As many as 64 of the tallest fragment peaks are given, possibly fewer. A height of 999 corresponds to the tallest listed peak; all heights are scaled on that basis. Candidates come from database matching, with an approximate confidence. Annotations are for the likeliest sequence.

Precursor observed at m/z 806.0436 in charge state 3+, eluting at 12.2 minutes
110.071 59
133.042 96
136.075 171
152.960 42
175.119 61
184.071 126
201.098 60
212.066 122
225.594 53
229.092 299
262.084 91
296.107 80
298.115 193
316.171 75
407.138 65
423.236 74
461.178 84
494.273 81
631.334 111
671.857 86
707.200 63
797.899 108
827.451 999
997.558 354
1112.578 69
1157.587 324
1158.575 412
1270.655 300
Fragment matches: [(110.071, "immonium H"), (133.042, "immonium C(cam)"), (136.075, "immonium Y"), (175.119, "y1"), (201.098, "a2"), (212.066, "b2-17"), (229.092, "b2"), (262.084, "int TC(cam)"), (298.115, "b3-18"), (316.171, "y5^2"), (423.236, "y3"), (461.178, "b4-18"), (494.273, "y4"), (631.334, "y5"), (827.451, "y7"), (997.558, "y9"), (1157.587, "y10")]
Rank 1: NNSYTC(cam)YTAAIC(cam)GLPVHATFR, 90%
Modifications: carbamidomethylation on C6 and carbamidomethylation on C12
Formula: C105H158N30O32S2
Calculated monoisotopic mass: 2415.1100 Da
Matched intensity: 70%
Neutral mass: 2415.109 Da

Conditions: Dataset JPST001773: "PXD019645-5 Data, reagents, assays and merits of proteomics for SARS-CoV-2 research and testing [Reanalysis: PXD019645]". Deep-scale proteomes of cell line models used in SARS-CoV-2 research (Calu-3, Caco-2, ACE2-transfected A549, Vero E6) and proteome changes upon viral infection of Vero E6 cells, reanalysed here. Cleaved with trypsin. The spectra were recorded on Orbitrap Fusion Lumos.